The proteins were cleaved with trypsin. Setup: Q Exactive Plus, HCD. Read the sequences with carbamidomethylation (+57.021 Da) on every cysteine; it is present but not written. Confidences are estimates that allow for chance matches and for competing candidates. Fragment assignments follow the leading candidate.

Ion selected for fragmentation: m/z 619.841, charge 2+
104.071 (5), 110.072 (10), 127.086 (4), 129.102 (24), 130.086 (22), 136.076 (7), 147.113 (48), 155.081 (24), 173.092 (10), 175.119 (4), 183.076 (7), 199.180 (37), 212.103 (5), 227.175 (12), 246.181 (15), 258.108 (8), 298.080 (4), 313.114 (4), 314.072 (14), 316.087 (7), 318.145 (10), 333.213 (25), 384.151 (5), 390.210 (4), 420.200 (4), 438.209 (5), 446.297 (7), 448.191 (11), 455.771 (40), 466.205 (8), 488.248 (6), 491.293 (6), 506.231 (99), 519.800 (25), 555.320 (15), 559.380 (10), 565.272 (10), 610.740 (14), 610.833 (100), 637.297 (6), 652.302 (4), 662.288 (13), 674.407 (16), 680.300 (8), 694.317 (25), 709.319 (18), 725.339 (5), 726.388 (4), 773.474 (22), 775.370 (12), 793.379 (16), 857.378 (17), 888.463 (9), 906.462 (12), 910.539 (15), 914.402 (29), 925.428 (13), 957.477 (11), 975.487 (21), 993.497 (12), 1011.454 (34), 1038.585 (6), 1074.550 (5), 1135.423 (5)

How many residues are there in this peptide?
Length: 12 residues.

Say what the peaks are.
147.11 is y_1 +K; 246.18 is y_2 +V; 333.21 is y_3 +S; 446.30 is y_4 +I; 559.38 is y_5 +I; 674.41 is y_6 +D; 773.47 is y_7 +V; 910.54 is y_8 +H; 455.77 is y_8^2; 491.29 is y_9^2 +A; 1038.59 is y_10 +G; 519.80 is y_10^2; 555.32 is y_11^2 +A; 258.11 is b_3 +EAG; 466.21 is b_5 +AH; 565.27 is b_6 +V; 680.30 is b_7 +D; 793.38 is b_8 +I; 906.46 is b_9 +I; 993.50 is b_10 +S; 129.10 is y_1-H2O; 130.09 is y_1-NH3; 183.08 is b_2-H2O; 448.19 is b_5-H2O; 662.29 is b_7-H2O; 775.37 is b_8-H2O; 888.46 is b_9-H2O; 975.49 is b_10-H2O; 488.25 is b_10-H2O^2; 1074.55 is b_11-H2O; 173.09 is a_2; 438.21 is a_5; 652.30 is a_7; 610.83 is prec-H2O^2; 110.07 is imm(H)

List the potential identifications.
EAGAHVDIISVK, 99%
Probable second peptide in the scan: IIPGYGGGMSSAK, charge 2, m/z 619.32; its peaks: 227.18 is b_2; 637.30 is y_7; 694.32 is y_8; 857.38 is y_9; 914.40 is y_10; 1011.45 is y_11